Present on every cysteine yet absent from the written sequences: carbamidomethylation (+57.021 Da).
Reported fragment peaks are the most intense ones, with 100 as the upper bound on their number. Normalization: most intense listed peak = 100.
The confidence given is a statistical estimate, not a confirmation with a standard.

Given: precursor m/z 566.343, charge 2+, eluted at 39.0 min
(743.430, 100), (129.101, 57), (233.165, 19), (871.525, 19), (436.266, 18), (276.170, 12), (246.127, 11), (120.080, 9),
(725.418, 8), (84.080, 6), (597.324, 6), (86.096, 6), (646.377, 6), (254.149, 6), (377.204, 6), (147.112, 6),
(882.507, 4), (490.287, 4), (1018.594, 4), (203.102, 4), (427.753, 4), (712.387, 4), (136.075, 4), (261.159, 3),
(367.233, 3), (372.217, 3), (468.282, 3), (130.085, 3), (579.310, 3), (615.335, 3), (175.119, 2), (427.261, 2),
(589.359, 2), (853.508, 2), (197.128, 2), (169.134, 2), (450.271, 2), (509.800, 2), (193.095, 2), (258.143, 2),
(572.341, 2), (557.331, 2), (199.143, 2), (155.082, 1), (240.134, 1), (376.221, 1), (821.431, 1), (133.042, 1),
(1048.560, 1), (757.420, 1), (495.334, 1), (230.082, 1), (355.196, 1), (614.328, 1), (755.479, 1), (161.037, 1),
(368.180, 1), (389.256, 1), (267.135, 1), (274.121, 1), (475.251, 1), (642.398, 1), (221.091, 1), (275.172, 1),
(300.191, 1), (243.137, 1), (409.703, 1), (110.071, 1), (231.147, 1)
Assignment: LFKPGVLTEK (high)
Molecular formula: C54H90N12O14
Backbone bonds with an ion: 8 of 9
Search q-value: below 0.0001
Protein's organism: Toxoplasma gondii
Precursor neutral mass: 1130.671 Da
Peaks accounted for: 84.080 immonium K-17, 86.096 immonium L/I, 120.080 immonium F, 129.101 y1-18, 130.085 y1-17, 147.112 y1, 155.082 int. PG, 233.165 a2, 254.149 int. PGV, 258.143 y2-18, 261.159 b2, 276.170 int. FK, 367.233 int. PGVL, 372.217 y7^2, 377.204 y3, 389.256 b3, 427.261 y8-18^2, 427.753 y8-17^2, 436.266 y8^2, 468.282 int. PGVLT, 490.287 y4, 509.800 y9^2, 589.359 y5, 597.324 int. PGVLTE, 642.398 b6, 646.377 y6, 725.418 y7-18, 743.430 y7, 755.479 b7, 853.508 y8-18, 871.525 y8, 1018.594 y9

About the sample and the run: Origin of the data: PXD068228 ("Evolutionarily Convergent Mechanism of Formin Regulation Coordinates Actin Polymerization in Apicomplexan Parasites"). Taxonomy: Toxoplasma gondii ME49. The peptides come from proteins digested with trypsin. Acquisition was done on Orbitrap Eclipse.